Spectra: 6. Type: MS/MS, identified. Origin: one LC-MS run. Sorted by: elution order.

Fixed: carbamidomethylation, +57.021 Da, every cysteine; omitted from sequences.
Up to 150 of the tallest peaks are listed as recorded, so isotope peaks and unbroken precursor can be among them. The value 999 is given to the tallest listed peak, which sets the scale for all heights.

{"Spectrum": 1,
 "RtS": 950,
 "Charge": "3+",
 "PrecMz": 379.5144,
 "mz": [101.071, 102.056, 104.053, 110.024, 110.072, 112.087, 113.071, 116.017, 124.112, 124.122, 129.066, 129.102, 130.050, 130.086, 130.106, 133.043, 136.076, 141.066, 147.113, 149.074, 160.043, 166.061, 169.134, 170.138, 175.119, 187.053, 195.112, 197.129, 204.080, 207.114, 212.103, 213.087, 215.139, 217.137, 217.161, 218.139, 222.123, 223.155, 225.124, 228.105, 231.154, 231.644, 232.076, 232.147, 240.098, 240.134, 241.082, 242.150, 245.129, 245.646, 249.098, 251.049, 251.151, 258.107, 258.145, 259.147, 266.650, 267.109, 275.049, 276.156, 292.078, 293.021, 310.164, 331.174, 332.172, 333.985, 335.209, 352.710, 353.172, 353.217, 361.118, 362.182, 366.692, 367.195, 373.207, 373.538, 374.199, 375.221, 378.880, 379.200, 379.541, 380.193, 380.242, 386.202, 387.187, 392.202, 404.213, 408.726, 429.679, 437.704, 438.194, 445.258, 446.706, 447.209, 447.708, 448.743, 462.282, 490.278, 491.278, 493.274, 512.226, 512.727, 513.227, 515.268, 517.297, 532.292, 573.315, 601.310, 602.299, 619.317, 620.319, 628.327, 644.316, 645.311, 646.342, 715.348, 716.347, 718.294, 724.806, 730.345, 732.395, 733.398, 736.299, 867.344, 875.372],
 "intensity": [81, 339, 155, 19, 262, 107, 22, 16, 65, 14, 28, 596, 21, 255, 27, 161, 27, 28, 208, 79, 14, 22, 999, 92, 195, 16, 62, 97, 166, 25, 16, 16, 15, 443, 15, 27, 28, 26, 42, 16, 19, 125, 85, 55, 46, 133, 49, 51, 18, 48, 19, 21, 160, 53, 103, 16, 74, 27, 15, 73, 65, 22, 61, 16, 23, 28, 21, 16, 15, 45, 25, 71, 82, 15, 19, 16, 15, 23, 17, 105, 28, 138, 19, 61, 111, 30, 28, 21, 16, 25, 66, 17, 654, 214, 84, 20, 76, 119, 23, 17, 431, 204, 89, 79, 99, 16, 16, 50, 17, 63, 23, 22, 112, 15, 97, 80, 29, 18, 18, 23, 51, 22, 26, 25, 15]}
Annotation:
- 102.056: immonium E
- 104.053: immonium M
- 112.087: immonium R-NH3
- 133.043: immonium C(cam)
- 175.119: y1+
- 217.137: a2+
- 218.139: a2+ 13C
- 245.129: b2+
- 266.650: y4++
- 331.174: y5++
- 361.118: int. CAE
- 366.692: y6++
- 367.195: y6++ 13C
- 437.704: y7-H2O++
- 438.194: y7-NH3++
- 445.258: y3+
- 446.706: y7++
- 447.209: y7++ 13C
- 447.708: y7++ 13C2
- 512.226: y8++
- 512.727: y8++ 13C
- 513.227: y8++ 13C2
- 515.268: y4-NH3+
- 532.292: y4+
- 644.316: y5-NH3+
- 715.348: y6-NH3+
- 716.347: y6-NH3+ 13C
- 875.372: y7-NH3+
First choice: LMCAESNRR 0.99
Error: -1.1 ppm; Bonds covered: 7 of 8; Protein match: Complement factor D (CFD, P00746); Residues the ladder does not order: N7-R8

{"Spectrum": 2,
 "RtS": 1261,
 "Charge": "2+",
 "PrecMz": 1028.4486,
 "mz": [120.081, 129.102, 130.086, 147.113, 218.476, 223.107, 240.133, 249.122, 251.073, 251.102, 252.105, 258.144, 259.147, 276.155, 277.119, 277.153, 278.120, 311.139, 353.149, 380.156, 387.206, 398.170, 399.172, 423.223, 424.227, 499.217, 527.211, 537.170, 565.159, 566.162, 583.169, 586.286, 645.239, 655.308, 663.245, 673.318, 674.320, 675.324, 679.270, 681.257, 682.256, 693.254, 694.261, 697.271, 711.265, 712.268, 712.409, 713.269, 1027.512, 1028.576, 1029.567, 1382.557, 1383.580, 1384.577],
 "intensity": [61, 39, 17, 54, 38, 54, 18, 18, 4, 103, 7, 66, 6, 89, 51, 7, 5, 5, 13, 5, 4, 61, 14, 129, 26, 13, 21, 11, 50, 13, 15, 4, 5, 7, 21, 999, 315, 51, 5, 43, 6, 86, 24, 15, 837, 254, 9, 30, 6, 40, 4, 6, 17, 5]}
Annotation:
- 120.081: immonium F
- 129.102: y1-H2O+
- 130.086: y1-NH3+
- 147.113: y1+
- 223.107: a2+
- 240.133: int. EK-H2O
- 249.122: int. EF-CO
- 251.102: b2+
- 252.105: b2+ 13C
- 258.144: int. EK
- 259.147: int. EK 13C
- 277.119: int. EF
- 277.153: y2-NH3+
- 278.120: int. EF 13C
- 423.223: y3+
- 424.227: y3+ 13C
- 527.211: int. YSEF
- 655.308: y5-H2O+
- 673.318: y5+
- 674.320: y5+ 13C
- 675.324: y5+ 13C2
- 1383.580: b11+
- 1384.577: b11+ 13C
First choice: YSMEKIM[Oxidation]PEEEYSEFK 0.85; or YSM[Oxidation]EKIMPEEEYSEFK 0.05
Error: -1.3 ppm; Bonds covered: 4 of 15; Protein match: Ras GTPase-activating protein 1 (RASA1, P20936); Residues the ladder does not order: Y1-S2, M3-E11, Y12-S13, E14-F15

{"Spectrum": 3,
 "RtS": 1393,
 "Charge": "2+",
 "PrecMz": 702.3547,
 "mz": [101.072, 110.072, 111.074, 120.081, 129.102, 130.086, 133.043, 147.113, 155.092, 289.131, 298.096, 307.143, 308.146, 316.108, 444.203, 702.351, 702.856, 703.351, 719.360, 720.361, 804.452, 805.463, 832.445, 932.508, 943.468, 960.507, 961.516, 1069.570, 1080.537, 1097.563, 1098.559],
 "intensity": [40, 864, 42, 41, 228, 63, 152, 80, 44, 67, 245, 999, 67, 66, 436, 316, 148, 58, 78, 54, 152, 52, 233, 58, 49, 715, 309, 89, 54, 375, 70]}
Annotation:
- 101.072: immonium Q
- 110.072: immonium H
- 111.074: immonium H 13C
- 120.081: immonium F
- 129.102: y1-H2O+
- 130.086: y1-NH3+
- 133.043: immonium C(cam)
- 147.113: y1+
- 289.131: y2-H2O+
- 298.096: int. HC
- 307.143: y2+
- 308.146: y2+ 13C
- 444.203: y3+
- 702.351: parent++
- 702.856: parent++ 13C
- 719.360: b6+
- 720.361: b6+ 13C
- 804.452: a7+
- 832.445: b7+
- 932.508: a8+
- 943.468: b8-NH3+
- 960.507: b8+
- 961.516: b8+ 13C
- 1069.570: a9+
- 1080.537: b9-NH3+
- 1097.563: b9+
- 1098.559: b9+ 13C
First choice: RLGMFNIQHCK 0.99
Error: -1.0 ppm; Bonds covered: 5 of 10; Protein match: Alpha-1-antitrypsin (SERPINA1, P01009); Residues the ladder does not order: R1-N6

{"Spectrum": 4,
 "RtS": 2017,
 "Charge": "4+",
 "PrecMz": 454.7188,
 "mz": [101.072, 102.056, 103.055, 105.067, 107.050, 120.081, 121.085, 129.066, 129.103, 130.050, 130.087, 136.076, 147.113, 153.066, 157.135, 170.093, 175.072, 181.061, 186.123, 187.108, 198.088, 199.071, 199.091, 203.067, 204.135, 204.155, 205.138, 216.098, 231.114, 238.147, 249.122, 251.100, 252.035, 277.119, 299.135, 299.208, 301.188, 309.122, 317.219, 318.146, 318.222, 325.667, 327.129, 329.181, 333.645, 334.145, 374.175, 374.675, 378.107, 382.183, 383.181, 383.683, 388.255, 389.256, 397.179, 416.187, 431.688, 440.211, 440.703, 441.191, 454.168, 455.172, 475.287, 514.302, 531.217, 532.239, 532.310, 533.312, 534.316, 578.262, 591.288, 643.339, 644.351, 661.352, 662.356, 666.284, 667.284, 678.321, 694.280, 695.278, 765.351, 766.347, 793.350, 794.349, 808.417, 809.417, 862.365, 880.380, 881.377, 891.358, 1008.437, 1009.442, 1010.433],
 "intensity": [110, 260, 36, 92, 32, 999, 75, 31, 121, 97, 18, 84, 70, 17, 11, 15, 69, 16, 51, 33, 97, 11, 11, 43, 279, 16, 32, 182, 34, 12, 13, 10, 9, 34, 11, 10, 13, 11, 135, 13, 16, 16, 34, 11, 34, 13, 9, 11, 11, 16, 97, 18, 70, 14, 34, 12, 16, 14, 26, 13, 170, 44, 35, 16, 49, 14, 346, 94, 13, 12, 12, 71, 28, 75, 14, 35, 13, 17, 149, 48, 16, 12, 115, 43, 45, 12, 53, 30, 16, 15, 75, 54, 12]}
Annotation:
- 101.072: immonium Q
- 102.056: immonium E
- 120.081: immonium F
- 121.085: immonium F 13C
- 129.103: y1-H2O+
- 130.087: y1-NH3+
- 136.076: immonium Y
- 147.113: y1+
- 175.072: a2+
- 186.123: y2-H2O+
- 187.108: y2-NH3+
- 198.088: int. SQ-H2O
- 199.091: int. SQ-H2O 13C
- 203.067: b2+
- 204.135: y2+
- 205.138: y2+ 13C
- 216.098: int. SQ
- 238.147: y5++
- 249.122: int. FE-CO
- 277.119: int. FE
- 299.208: y3-H2O+
- 317.219: y3+
- 318.222: y3+ 13C
- 329.181: int. GSAL
- 388.255: y4+
- 389.256: y4+ 13C
- 397.179: b7++
- 416.187: b4+
- 431.688: b8-H2O++
- 475.287: y5+
- 514.302: y6-H2O+
- 531.217: b5+
- 532.310: y6+
- 533.312: y6+ 13C
- 534.316: y6+ 13C2
- 578.262: b10++
- 643.339: y7-H2O+
- 661.352: y7+
- 662.356: y7+ 13C
- 666.284: a6+
- 667.284: a6+ 13C
- 694.280: b6+
- 695.278: b6+ 13C
- 765.351: a7+
- 793.350: b7+
- 794.349: b7+ 13C
- 808.417: y8+
- 809.417: y8+ 13C
- 862.365: b8-H2O+
- 880.380: b8+
- 881.377: b8+ 13C
- 1008.437: b9+
- 1009.442: b9+ 13C
First choice: DSGRDYVSQFEGSALGK 0.99
Error: +1.4 ppm; Bonds covered: 14 of 16; Protein match: Apolipoprotein A-I (APOA1, P02647); Residues the ladder does not order: D1-S2, G3-R4

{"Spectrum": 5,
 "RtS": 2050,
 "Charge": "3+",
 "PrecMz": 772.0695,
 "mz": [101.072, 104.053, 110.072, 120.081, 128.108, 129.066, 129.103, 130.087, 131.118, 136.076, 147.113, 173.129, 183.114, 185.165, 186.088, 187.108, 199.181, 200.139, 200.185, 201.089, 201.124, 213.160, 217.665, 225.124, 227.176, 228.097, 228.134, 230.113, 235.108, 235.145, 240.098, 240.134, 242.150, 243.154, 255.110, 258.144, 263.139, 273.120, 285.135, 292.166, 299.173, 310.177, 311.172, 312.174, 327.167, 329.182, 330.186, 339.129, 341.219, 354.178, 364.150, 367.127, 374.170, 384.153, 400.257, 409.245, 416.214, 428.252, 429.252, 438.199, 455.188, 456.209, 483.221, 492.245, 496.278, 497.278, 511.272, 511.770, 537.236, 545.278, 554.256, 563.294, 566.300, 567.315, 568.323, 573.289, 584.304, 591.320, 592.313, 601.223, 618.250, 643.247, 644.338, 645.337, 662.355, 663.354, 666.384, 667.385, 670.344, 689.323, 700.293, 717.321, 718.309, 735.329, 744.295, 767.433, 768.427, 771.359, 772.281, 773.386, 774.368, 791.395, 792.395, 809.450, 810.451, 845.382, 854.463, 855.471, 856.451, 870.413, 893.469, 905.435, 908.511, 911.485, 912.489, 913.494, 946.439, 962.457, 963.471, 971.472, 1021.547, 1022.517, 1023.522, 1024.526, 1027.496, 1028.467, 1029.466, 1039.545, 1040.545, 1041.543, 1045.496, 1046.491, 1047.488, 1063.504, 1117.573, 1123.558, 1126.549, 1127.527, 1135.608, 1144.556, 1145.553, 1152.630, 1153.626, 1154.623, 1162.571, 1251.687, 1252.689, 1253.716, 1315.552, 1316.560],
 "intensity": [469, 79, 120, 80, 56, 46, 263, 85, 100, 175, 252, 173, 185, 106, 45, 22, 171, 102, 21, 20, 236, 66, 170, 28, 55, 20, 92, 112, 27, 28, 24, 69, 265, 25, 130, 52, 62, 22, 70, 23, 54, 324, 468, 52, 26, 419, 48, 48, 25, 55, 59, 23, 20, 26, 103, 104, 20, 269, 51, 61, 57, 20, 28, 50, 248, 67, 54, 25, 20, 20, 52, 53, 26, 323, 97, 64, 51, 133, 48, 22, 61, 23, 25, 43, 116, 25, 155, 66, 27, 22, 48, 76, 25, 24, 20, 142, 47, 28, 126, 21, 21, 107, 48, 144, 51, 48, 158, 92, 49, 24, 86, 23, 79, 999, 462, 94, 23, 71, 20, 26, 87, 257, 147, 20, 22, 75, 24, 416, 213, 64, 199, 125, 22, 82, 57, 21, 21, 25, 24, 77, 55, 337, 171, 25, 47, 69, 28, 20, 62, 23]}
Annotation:
- 101.072: immonium Q
- 129.103: y1-H2O+
- 130.087: y1-NH3+
- 136.076: immonium Y
- 147.113: y1+
- 173.129: a2+
- 183.114: b2-H2O+
- 185.165: int. VL-CO
- 186.088: int. QG
- 187.108: int. SV
- 200.139: int. QV-CO
- 201.089: int. AE
- 201.124: b2+
- 213.160: int. VL
- 228.134: int. QV
- 230.113: int. TQ
- 235.108: int. YA
- 235.145: int. VY-CO
- 240.134: int. GTV-H2O
- 242.150: int. LQ
- 243.154: int. LQ 13C
- 255.110: int. NGT-H2O
- 258.144: int. GTV
- 263.139: int. VY
- 273.120: int. NGT
- 292.166: y2-H2O+
- 299.173: int. LQG
- 310.177: y2+
- 311.172: b3-H2O+
- 312.174: b3-H2O+ 13C
- 329.182: b3+
- 330.186: b3+ 13C
- 341.219: int. VLQ
- 364.150: int. YAE
- 374.170: int. QGST
- 400.257: a4+
- 409.245: y3+
- 428.252: b4+
- 429.252: b4+ 13C
- 492.245: int. TQVY
- 496.278: y4+
- 497.278: y4+ 13C
- 511.272: y10-H2O++
- 511.770: y10-H2O++ 13C
- 567.315: y5+
- 568.323: y5+ 13C
- 591.320: b5+
- 644.338: b6-H2O+
- 662.355: b6+
- 663.354: b6+ 13C
- 666.384: y6+
- 667.385: y6+ 13C
- 767.433: y7+
- 774.368: b7-NH3+
- 791.395: b7+
- 792.395: b7+ 13C
- 854.463: y8+
- 855.471: y8+ 13C
- 893.469: y9-H2O+
- 905.435: b8+
- 911.485: y9+
- 912.489: y9+ 13C
- 913.494: y9+ 13C2
- 962.457: b9+
- 1022.517: y10-NH3+
- 1023.522: y10-NH3+ 13C
- 1024.526: y10-NH3+ 13C2
- 1039.545: y10+
- 1040.545: y10+ 13C
- 1041.543: y10+ 13C2
- 1045.496: b10-H2O+
- 1046.491: b10-H2O+ 13C
- 1047.488: b10-H2O+ 13C2
- 1063.504: b10+
- 1135.608: y11-NH3+
- 1144.556: b11-H2O+
- 1145.553: b11-H2O+ 13C
- 1152.630: y11+
- 1153.626: y11+ 13C
- 1154.623: y11+ 13C2
- 1162.571: b11+
- 1251.687: y12+
- 1252.689: y12+ 13C
First choice: VTQVYAENGTVLQGSTVASVYK 0.99
Error: +0.6 ppm; Bonds covered: 20 of 21; Protein match: Serum paraoxonase/arylesterase 1 (PON1, P27169); Residues the ladder does not order: V1-T2

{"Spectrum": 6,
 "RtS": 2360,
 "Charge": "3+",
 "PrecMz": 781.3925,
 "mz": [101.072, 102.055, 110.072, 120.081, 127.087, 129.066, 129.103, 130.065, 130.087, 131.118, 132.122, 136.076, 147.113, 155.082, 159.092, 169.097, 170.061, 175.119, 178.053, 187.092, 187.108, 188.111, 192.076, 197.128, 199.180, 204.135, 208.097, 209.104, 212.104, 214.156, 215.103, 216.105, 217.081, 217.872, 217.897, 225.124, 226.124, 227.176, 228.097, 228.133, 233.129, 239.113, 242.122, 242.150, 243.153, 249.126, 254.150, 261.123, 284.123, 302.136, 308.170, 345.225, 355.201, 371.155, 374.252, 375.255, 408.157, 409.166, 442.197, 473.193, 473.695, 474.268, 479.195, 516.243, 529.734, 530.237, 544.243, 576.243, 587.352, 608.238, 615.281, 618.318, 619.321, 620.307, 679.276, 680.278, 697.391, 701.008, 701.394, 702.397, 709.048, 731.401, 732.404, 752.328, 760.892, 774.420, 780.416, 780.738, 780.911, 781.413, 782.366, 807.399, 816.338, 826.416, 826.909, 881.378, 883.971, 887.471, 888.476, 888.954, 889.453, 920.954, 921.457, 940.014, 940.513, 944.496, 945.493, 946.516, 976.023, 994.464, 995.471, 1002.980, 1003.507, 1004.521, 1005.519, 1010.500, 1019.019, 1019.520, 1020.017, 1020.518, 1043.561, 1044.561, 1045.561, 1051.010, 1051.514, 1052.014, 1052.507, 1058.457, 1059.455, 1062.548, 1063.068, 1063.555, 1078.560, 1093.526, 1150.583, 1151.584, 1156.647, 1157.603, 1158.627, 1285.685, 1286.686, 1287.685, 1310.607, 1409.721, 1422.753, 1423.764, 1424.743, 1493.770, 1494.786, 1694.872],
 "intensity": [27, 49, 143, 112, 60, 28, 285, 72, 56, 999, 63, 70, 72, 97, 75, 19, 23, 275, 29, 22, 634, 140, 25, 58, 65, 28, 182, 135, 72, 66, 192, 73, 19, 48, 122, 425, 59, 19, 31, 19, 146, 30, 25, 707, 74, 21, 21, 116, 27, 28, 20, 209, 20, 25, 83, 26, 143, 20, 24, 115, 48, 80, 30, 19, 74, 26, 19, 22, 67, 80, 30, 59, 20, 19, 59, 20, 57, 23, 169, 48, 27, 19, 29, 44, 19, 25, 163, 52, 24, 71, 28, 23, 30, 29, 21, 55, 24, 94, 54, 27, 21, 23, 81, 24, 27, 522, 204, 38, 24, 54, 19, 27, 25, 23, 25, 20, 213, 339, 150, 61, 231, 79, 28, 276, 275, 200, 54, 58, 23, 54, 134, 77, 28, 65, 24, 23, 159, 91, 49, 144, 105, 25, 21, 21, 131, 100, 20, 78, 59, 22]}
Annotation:
- 101.072: immonium Q
- 102.055: immonium E
- 110.072: immonium H
- 136.076: immonium Y
- 159.092: immonium W
- 175.119: y1+
- 214.156: a2+
- 225.124: b2-NH3+
- 226.124: b2-NH3+ 13C
- 242.150: b2+
- 243.153: b2+ 13C
- 345.225: y3+
- 408.157: int. PYM[Oxidation]
- 474.268: y4+
- 479.195: int. PYM[Oxidation]A
- 587.352: y5+
- 608.238: int. PYM[Oxidation]AE
- 679.276: int. PYM[Oxidation]AEA
- 680.278: int. PYM[Oxidation]AEA 13C
- 701.008: y18+++
- 701.394: y6+
- 702.397: y6+ 13C
- 887.471: y7+
- 888.476: y7+ 13C
- 888.954: y16-CH4SO++
- 889.453: y16-CH4SO++ 13C
- 920.954: y16++
- 944.496: y8+
- 945.493: y8+ 13C
- 1019.019: y18-CH4SO++
- 1019.520: y18-CH4SO++ 13C
- 1020.017: y18-CH4SO++ 13C2
- 1020.518: y18-CH4SO++ 13C3
- 1043.561: y9+
- 1044.561: y9+ 13C
- 1045.561: y9+ 13C2
- 1051.010: y18++
- 1051.514: y18++ 13C
- 1052.014: y18++ 13C2
- 1052.507: y18++ 13C3
- 1156.647: y10+
- 1285.685: y11+
- 1286.686: y11+ 13C
- 1287.685: y11+ 13C2
- 1422.753: y12+
- 1423.764: y12+ 13C
- 1493.770: y13+
- 1494.786: y13+ 13C
First choice: LQPYM[Oxidation]AEAHELVGWNLEGLR 0.99
Error: +1.4 ppm; Bonds covered: 14 of 19; Protein match: Apolipoprotein A-V (APOA5, Q6Q788); Residues the ladder does not order: L1-Q2, P3-Y4, M5-E7, G18-L19

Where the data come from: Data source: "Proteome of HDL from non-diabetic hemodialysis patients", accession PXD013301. Organism: Homo sapiens. The study characterises the protein composition of HDL particles isolated from plasma of non-diabetic hemodialysis patients and compares it with HDL from healthy potential kidney donors. Label-free quantification identifies HDL proteins that are more or less abundant in hemodialysis patients. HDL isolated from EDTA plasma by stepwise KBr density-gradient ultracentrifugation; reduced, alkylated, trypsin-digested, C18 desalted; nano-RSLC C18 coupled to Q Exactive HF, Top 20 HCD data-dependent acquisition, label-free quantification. Sample conditions: material: HDL from plasma; clinical group: healthy control (potential kidney donor). enzyme=trypsin.